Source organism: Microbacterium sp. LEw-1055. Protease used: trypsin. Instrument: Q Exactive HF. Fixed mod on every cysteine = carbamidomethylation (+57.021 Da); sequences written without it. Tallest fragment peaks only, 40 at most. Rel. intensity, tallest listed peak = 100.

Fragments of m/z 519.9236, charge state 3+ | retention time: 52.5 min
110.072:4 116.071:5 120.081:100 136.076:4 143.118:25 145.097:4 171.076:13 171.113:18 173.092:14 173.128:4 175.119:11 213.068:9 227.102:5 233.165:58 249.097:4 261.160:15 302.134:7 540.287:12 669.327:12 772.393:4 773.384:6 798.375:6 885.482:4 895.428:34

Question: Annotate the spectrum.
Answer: imm(H) (110.072), imm(F) (120.081), y1 (175.119), internal PE (227.102), a2 (233.165), b2 (261.160), y4 (540.287), y5 (669.327), y6 (798.375), y7 (895.428)

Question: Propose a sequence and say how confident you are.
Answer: FIVSTDPEEHVER
Probability: 0.99
Other possibilities: none found